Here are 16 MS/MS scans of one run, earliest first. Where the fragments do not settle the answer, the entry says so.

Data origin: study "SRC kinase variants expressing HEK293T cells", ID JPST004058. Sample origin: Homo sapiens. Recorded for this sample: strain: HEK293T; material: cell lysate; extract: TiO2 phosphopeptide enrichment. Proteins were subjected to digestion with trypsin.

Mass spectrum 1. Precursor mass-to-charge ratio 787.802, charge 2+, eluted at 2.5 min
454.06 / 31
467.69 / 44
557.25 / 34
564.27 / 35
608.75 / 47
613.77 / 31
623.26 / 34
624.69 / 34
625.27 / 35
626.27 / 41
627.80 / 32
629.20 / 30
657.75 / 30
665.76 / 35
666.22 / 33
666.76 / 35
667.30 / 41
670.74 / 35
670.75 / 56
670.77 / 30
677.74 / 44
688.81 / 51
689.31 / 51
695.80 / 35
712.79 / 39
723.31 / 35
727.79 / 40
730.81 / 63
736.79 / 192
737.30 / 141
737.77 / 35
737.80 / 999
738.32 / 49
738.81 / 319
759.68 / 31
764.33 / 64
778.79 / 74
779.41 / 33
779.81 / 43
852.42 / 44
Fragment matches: 564.27 y_5+, 764.33 y_7+ +AE, 695.80 y_14-NH3++, 665.76 b_14-H3PO4++, 738.81 precursor-H3PO4++, 778.79 precursor-H2O++
Peptide call: S(+79.97)HSSSASSAESQDSK
How sure: 20%
Other contenders: SHSSSASS(+79.97)AESQDSK (prob. 10%); SHSSS(+79.97)ASSAESQDSK (prob. 10%); SHSSSAS(+79.97)SAESQDSK (prob. 5%)
The fragments leave the site open.

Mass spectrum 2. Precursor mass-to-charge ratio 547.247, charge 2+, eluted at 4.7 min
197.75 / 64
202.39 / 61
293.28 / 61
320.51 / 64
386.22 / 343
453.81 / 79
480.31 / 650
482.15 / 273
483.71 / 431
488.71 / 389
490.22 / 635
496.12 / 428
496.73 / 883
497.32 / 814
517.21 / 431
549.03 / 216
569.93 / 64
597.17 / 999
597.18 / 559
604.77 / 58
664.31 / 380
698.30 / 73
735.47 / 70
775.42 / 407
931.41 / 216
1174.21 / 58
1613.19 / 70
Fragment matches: 497.32 y_4+, 775.42 y_6+ +YD, 482.15 b_3+ +T(+79.97)HY, 597.17 b_4+ +D
Peptide call: T(+79.97)HYDPPRK
How sure: 50%
Other contenders: THY(+79.97)DPPRK (prob. 40%)
The fragments leave the site open.

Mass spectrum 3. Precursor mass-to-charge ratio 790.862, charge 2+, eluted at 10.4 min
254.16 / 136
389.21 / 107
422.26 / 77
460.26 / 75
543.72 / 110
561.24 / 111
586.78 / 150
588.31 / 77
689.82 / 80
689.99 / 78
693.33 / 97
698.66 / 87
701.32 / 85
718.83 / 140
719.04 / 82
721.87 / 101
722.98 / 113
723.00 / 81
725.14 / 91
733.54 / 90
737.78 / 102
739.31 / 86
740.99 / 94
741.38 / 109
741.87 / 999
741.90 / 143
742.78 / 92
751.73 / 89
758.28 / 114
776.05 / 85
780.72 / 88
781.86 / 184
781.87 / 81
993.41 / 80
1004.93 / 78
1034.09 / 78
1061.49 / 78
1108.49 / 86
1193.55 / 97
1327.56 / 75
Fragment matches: 389.21 y_4+, 460.26 y_5+ +A, 588.31 y_6+ +Q, 1061.49 y_11+, 1327.56 y_13+ +S(+79.97)V, 254.16 b_2+ +RP, 993.41 b_9+, 561.24 b_10++ +Q, 422.26 b_4-H3PO4+, 741.87 precursor-H3PO4++, 781.86 precursor-H2O++
Peptide call: RPS(+79.97)VGSQSNQAGQGK
How sure: 70%
Other contenders: RPSVGS(+79.97)QSNQAGQGK (prob. 15%); RPSVGSQS(+79.97)NQAGQGK (prob. 5%)
The fragments leave the site open.

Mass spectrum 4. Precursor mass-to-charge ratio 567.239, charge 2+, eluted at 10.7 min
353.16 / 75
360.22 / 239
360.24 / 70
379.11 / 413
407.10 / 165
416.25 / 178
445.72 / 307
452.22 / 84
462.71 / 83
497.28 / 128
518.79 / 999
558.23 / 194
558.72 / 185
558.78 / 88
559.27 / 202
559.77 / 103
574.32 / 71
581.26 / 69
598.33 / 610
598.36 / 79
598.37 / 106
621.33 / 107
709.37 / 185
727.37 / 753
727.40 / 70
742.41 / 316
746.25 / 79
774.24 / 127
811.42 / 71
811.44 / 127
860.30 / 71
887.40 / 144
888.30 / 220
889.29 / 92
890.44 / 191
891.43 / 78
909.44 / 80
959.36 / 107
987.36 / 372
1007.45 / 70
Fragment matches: 360.22 y_3+ +NVK, 497.28 y_4+ +H, 598.33 y_5+ +T, 727.37 y_6+ +E, 890.44 y_7+ +Y, 445.72 y_7++, 407.10 b_2+ +Y(+79.97)Y, 774.24 b_5+ +ETH, 888.30 b_6+ +N, 987.36 b_7+ +V, 709.37 y_6-H2O+, 379.11 a_2+, 746.25 a_5+, 860.30 a_6+, 959.36 a_7+, 558.23 precursor-H2O++, 558.72 precursor-NH3++, 353.16 internal THN, 452.22 internal THNV
Peptide call: Y(+79.97)YETHNVK
How sure: 99%

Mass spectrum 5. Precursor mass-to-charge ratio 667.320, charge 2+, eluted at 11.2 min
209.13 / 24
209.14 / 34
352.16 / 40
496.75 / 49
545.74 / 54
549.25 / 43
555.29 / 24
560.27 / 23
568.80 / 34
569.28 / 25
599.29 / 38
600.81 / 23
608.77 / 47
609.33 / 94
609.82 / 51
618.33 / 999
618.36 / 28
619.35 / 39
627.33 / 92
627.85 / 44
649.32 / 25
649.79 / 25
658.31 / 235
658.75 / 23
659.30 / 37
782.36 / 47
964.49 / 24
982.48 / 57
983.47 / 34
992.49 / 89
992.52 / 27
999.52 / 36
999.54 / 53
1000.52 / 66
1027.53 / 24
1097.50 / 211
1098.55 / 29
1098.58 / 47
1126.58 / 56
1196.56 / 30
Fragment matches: 782.36 y_6+, 1097.50 y_9+ +DSL, 549.25 y_9++, 1196.56 y_10+ +V, 352.16 b_3+ +HVD, 545.74 b_9++, 999.52 y_9-H3PO4+, 1098.58 y_10-H3PO4+, 992.49 b_9-H3PO4+, 496.75 b_9-H3PO4++, 209.14 a_2+, 618.33 precursor-H3PO4++, 658.31 precursor-H2O++
Peptide call: HVDSLSQRS(+79.97)PK
How sure: 90%
Other contenders: HVDSLS(+79.97)QRSPK (prob. 10%)
The fragments leave the site open.

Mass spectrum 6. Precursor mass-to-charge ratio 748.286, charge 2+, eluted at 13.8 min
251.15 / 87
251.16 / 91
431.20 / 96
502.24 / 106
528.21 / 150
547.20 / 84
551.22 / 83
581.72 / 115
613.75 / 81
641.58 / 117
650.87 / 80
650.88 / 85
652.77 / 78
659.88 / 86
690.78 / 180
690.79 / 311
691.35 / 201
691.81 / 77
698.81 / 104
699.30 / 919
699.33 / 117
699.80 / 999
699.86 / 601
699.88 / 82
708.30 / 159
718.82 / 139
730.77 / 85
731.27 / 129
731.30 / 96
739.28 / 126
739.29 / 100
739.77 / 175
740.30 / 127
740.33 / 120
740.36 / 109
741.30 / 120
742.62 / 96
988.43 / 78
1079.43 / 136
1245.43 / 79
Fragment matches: 1245.43 y_10+, 251.15 b_2+ +HL, 547.20 b_4+ +S(+79.97)E, 699.30 precursor-H3PO4++, 739.28 precursor-H2O++, 739.77 precursor-NH3++, 699.80 precursor-H3PO4++ iso1
Peptide call: HLS(+79.97)EGTNSY(+79.97)ATR
How sure: 25%
Other contenders: HLS(+79.97)EGTNS(+79.97)YATR (prob. 10%); HLSEGTNS(+79.97)Y(+79.97)ATR (prob. 5%)
The fragments leave the site open.

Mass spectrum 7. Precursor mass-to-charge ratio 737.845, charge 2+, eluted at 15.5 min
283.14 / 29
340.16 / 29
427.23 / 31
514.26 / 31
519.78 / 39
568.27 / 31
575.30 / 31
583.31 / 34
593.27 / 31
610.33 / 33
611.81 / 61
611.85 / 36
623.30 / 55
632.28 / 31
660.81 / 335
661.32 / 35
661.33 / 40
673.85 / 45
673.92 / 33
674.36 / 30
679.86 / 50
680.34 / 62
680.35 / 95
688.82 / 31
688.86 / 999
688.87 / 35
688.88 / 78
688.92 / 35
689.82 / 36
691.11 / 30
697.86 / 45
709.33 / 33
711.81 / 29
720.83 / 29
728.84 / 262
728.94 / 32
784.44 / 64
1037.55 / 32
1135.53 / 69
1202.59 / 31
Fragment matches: 784.44 y_6+, 1135.53 y_9+ +PSS(+79.97), 568.27 y_9++, 632.28 y_10++ +Q, 660.81 y_11++ +G, 709.33 y_12++ +P, 340.16 b_4+, 593.27 b_11++, 427.23 y_7-H3PO4++, 1037.55 y_9-H3PO4+, 583.31 y_10-H3PO4++, 623.30 y_10-H2O++, 611.81 y_11-H3PO4++, 1202.59 b_12-H3PO4+, 688.86 precursor-H3PO4++, 728.84 precursor-H2O++, 610.33 internal PQRLD
Peptide call: GPGQPSS(+79.97)PQRLDR
How sure: 90%
Other contenders: GPGQPS(+79.97)SPQRLDR (prob. 5%)
The fragments leave the site open.

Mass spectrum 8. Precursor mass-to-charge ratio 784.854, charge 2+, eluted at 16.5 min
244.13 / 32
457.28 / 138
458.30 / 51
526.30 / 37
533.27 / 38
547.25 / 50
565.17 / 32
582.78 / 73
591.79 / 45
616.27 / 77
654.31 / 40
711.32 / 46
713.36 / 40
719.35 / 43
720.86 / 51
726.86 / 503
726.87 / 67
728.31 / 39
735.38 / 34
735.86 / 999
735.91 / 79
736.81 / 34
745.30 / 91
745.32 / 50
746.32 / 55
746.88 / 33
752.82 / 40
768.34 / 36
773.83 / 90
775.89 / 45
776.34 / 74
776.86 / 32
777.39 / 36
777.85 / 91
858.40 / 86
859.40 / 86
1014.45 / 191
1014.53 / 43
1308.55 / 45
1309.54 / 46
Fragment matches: 457.28 y_4+, 711.32 y_6+ +SS(+79.97), 616.27 b_5+, 745.30 b_6+ +E, 858.40 b_7+ +I, 1308.55 b_11+, 244.13 y_2-NH3+, 526.30 y_5-H3PO4+, 1014.45 b_9-H3PO4+, 735.86 precursor-H3PO4++, 776.34 precursor-NH3++, 859.40 b_7+ iso1, 1309.54 b_11+ iso1
Peptide call: RSQEDEISS(+79.97)PVNK
How sure: 80%
Other contenders: RSQEDEIS(+79.97)SPVNK (prob. 15%)
The fragments leave the site open.

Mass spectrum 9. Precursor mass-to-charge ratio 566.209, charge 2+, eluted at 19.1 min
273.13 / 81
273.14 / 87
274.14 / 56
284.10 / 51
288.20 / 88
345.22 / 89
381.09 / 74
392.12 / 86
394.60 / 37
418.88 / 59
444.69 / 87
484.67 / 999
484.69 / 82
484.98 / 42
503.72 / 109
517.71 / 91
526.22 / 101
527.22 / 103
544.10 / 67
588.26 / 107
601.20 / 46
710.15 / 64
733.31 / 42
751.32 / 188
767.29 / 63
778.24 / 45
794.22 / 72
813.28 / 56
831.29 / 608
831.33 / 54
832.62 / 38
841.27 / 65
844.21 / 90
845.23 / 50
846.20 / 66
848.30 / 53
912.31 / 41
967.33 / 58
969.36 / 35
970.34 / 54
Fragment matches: 288.20 y_2+ +IR, 588.26 y_4+ +Y(+79.97)G, 751.32 y_5+ +Y, 444.69 y_6++ +H, 381.09 b_2+ +Y(+79.97)H, 844.21 b_5+ +YY(+79.97)G
Peptide call: Y(+79.97)HYY(+79.97)GIR
How sure: 45%
Other contenders: YHY(+79.97)Y(+79.97)GIR (prob. 20%); Y(+79.97)HY(+79.97)YGIR (prob. 15%); Y(+79.97)HYY(+79.97)GLR (prob. 5%)

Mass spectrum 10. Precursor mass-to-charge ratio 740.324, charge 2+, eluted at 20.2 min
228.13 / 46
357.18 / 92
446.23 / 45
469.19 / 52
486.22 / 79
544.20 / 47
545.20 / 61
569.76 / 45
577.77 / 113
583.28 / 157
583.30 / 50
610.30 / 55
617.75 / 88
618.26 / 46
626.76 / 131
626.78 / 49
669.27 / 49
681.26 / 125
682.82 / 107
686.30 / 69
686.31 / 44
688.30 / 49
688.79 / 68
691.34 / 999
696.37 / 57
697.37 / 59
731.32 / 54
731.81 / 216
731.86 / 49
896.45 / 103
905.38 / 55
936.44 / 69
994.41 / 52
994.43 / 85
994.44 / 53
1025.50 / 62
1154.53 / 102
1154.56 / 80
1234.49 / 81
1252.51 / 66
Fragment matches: 544.20 y_4+, 681.26 y_5+ +H, 994.43 y_8+ +AEL, 1252.51 y_10+ +EE, 626.76 y_10++, 228.13 b_2+ +NL, 357.18 b_3+ +E, 486.22 b_4+ +E, 686.30 b_6+ +AE, 936.44 b_8+ +LH, 583.28 y_5-H3PO4+, 696.37 y_6-H3PO4+, 905.38 y_7-H2O+, 896.45 y_8-H3PO4+, 1025.50 y_9-H3PO4+, 1154.53 y_10-H3PO4+, 1234.49 y_10-H2O+, 577.77 y_10-H3PO4++, 617.75 y_10-H2O++, 618.26 y_10-NH3++, 469.19 b_4-NH3+, 669.27 b_6-NH3+, 691.34 precursor-H3PO4++, 731.32 precursor-H2O++, 731.81 precursor-NH3++
Peptide call: NLEEAELHS(+79.97)TEK
How sure: 55%
Other contenders: NLEEAELHST(+79.97)EK (prob. 40%)
The fragments leave the site open.

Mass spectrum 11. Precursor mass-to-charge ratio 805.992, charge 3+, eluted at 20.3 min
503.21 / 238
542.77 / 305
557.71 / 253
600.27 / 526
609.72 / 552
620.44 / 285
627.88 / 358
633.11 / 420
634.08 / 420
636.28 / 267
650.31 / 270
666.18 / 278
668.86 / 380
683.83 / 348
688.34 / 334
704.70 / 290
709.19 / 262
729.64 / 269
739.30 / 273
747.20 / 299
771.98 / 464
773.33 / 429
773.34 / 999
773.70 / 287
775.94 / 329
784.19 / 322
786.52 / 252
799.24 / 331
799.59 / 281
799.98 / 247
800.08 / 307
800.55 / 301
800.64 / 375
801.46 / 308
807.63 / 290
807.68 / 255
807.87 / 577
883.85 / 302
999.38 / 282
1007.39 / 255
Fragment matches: 542.77 b_9++, 600.27 b_10++ +D, 883.85 b_15++, 503.21 y_5-H2O+, 773.33 precursor-H3PO4+++, 799.98 precursor-H2O+++
Peptide call: DDEEKPKIEDVGS(+79.97)DEEDDSGK
How sure: 35%
Other contenders: DDEEKPKIEDVGSDEEDDS(+79.97)GK (prob. 25%)
The fragments leave the site open.

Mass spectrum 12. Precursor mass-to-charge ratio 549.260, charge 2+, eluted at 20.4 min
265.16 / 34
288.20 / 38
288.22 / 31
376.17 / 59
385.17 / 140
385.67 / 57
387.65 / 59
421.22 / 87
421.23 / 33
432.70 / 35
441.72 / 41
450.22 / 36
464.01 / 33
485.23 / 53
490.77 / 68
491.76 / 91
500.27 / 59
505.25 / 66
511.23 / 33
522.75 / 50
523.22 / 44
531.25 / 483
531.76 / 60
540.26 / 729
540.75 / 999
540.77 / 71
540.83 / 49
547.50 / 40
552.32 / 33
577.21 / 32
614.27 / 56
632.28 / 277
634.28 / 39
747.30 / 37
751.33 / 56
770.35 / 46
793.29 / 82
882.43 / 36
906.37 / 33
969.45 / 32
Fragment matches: 288.20 y_2+ +LR, 632.28 y_4+ +TY(+79.97), 385.17 y_5++ +H, 882.43 y_6+ +L, 441.72 y_6++, 969.45 y_7+ +S, 485.23 y_7++, 614.27 y_4-H2O+, 751.33 y_5-H2O+, 376.17 y_5-H2O++, 432.70 y_6-H2O++, 793.29 b_6-NH3+, 906.37 b_7-NH3+, 500.27 precursor-H3PO4++, 540.26 precursor-H2O++, 540.75 precursor-NH3++
Peptide call: QSLHTY(+79.97)LR
How sure: 99%

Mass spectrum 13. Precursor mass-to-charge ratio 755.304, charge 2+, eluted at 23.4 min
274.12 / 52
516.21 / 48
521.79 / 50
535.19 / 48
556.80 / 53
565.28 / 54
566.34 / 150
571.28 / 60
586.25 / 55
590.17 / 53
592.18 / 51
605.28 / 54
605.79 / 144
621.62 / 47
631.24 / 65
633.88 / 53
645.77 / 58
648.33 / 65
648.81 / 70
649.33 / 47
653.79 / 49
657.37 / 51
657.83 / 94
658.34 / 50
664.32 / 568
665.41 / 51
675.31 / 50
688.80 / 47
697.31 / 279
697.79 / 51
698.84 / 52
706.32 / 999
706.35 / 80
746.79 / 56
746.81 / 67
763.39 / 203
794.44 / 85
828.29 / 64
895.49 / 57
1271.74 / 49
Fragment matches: 664.32 y_5+, 763.39 y_6+ +V, 697.79 y_11++, 566.34 y_5-H3PO4+, 665.41 y_6-H3PO4+, 794.44 y_7-H3PO4+, 895.49 y_8-H3PO4+, 521.79 y_9-H3PO4++, 605.28 y_10-H3PO4++, 645.77 y_10-NH3++, 648.81 y_11-H3PO4++, 688.80 y_11-H2O++, 828.29 b_7-H2O+, 706.32 precursor-H3PO4++, 746.79 precursor-NH3++
Peptide call: DSS(+79.97)FTEVPRS(+79.97)PK
How sure: 80%
Other contenders: DS(+79.97)SFTEVPRS(+79.97)PK (prob. 20%)
The fragments leave the site open.

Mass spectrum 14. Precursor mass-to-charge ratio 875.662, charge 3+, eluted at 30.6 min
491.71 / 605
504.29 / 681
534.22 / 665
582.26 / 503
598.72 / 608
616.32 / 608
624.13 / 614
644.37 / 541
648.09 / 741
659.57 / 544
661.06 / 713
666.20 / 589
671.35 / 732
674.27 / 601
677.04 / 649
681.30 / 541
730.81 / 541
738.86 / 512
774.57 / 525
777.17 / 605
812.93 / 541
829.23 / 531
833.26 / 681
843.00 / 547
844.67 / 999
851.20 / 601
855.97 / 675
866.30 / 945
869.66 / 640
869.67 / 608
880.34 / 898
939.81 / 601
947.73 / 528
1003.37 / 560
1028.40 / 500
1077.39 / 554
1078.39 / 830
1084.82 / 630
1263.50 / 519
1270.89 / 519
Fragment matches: 866.30 y_6+, 1077.39 y_16++, 880.34 b_14++, 843.00 precursor-H3PO4+++, 869.66 precursor-H2O+++
Peptide call: ENVEY(+79.97)IEREESDGEY(+79.97)DEFGR
How sure: 35%
Other contenders: ENVEYIEREES(+79.97)DGEY(+79.97)DEFGR (prob. 20%)
The fragments leave the site open.

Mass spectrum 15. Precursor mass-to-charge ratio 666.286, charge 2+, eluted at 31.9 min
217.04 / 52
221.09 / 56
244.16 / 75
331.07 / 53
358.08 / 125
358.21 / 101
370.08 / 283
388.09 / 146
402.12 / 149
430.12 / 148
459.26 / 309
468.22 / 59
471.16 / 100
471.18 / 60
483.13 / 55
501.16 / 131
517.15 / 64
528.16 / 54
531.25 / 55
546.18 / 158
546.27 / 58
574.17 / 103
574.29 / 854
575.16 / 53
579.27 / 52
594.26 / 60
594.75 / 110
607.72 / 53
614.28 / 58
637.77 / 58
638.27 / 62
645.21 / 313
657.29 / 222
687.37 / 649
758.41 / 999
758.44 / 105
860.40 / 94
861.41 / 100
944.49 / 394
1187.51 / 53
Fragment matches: 244.16 y_2+ +PK, 358.21 y_3+ +N, 459.26 y_4+ +T, 574.29 y_5+ +D, 687.37 y_6+ +I, 758.41 y_7+ +A, 944.49 y_8+ +W, 1187.51 y_9+ +Y(+79.97), 594.26 y_9++, 637.77 y_10++ +S, 388.09 b_3+ +GSY(+79.97), 574.17 b_4+ +W, 645.21 b_5+ +A, 370.08 b_3-H2O+, 546.18 a_4+, 657.29 precursor-H2O++, 331.07 internal SY(+79.97), 402.12 internal Y(+79.97)W-CO, 430.12 internal Y(+79.97)W, 501.16 internal Y(+79.97)WA, 517.15 internal SY(+79.97)W, 638.27 y_10++ iso1
Peptide call: GSY(+79.97)WAIDTNPK
How sure: 99%

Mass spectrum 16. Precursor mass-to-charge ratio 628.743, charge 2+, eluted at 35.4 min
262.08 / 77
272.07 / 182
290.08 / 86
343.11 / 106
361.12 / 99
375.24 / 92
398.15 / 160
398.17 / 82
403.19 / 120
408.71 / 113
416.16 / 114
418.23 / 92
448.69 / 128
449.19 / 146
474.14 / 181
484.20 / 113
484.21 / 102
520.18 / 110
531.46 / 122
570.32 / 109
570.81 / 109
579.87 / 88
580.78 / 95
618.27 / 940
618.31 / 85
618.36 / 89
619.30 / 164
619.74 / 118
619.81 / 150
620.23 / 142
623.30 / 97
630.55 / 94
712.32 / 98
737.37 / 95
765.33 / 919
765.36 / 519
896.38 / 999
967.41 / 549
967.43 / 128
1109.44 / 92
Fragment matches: 375.24 y_3+ +SIR, 618.27 y_4+ +Y(+79.97), 765.33 y_5+ +F, 896.38 y_6+ +M, 448.69 y_6++, 967.41 y_7+ +A, 484.20 y_7++, 290.08 b_2+ +EC(+57.02), 361.12 b_3+ +A, 1109.44 y_8-H2O+, 272.07 b_2-H2O+, 343.11 b_3-H2O+, 474.14 b_4-H2O+, 262.08 a_2+, 619.74 precursor-H2O++, 620.23 precursor-NH3++, 449.19 y_6++ iso1
Peptide call: EC(+57.02)AMFY(+79.97)SIR
How sure: 90%